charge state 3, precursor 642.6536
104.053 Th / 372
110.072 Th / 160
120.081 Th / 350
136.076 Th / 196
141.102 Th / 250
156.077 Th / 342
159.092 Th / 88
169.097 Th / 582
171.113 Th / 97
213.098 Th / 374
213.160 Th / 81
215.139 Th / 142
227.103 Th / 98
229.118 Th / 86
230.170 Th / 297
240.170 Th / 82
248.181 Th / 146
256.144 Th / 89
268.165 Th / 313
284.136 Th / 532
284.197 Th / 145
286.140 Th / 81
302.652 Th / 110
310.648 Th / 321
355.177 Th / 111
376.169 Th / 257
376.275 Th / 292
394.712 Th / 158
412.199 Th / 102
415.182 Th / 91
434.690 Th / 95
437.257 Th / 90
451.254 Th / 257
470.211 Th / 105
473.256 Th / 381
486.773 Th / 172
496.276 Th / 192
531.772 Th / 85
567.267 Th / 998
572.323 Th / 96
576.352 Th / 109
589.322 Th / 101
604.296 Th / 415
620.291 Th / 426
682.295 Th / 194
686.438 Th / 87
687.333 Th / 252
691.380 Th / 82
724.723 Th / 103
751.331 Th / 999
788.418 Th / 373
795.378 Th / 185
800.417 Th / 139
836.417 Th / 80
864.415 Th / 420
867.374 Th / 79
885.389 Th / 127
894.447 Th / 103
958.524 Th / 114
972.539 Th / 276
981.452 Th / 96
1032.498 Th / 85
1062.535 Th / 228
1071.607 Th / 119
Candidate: (tmt)-NEM(ox)MLPAVLDPWAGH (likely); alternatively (tmt)-NEMM(ox)LPAVLDPWAGH (long shot)
The site of the modification is ambiguous.
Species: Oceanidesulfovibrio marinus; Measured neutral mass: 1924.939 Da
Fragment matches (first sequence): 156.08 y1, 213.10 y2, 284.14 y3, 470.21 y4, 567.27 y5, 682.30 y6, 795.38 y7, 894.45 y8, 1062.54 y10, 531.77 y10++, 473.26 b2, 620.29 b3, 751.33 b4, 864.42 b5, 1032.50 b7, 687.33 b4-CH4SO, 800.42 b5-CH4SO, 836.42 a5, 141.10 PA-CO internal, 169.10 PA internal, 171.11 AV internal, 213.16 VL internal, 229.12 LD internal, 268.17 PAV internal, 284.20 AVL internal, 355.18 PWA internal, 412.20 PWAG internal, 496.28 PAVLD internal, 104.05 imm M, 110.07 imm H, 159.09 imm W, 230.17 tag ion

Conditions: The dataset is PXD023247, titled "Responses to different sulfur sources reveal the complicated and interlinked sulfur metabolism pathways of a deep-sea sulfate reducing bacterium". The sample is from Oceanidesulfovibrio marinus. Sample conditions: run type: fraction series; strain: CS1; material: cells. Digestion was done with trypsin. Mass spectrometer Q Exactive Plus, fragmentation HCD.